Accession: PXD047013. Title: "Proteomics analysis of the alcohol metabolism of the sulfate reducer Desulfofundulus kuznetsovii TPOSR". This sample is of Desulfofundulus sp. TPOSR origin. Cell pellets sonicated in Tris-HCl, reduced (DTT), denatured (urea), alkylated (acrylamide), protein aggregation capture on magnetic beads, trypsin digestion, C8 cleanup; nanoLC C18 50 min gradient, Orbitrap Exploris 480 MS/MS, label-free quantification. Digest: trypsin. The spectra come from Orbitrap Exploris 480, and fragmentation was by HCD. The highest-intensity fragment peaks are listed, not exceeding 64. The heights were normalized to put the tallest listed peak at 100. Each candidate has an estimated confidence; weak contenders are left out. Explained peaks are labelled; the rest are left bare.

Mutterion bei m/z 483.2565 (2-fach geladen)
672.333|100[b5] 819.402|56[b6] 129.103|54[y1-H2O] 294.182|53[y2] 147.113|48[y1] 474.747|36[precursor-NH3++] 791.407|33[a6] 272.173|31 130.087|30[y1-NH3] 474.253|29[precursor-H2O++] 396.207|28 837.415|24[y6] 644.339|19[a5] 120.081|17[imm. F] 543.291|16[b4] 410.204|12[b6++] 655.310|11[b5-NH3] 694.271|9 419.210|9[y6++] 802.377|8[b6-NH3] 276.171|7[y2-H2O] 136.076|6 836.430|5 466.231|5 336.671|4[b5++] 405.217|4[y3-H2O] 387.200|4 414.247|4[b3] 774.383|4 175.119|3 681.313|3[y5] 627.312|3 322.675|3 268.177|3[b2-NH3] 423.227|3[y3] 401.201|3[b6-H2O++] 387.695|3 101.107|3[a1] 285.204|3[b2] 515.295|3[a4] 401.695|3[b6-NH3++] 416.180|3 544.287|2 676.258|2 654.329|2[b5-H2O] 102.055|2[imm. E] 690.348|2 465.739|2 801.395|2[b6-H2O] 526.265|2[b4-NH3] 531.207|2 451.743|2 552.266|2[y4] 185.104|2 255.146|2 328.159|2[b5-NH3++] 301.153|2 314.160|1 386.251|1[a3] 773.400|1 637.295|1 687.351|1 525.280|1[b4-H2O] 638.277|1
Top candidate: KREEEFK (prob. 0.99)
Calculated mass: 964.4978 Da; Error: +0.7 ppm; Precursor neutral mass: 964.498 Da; Residues whose order the peaks leave open: none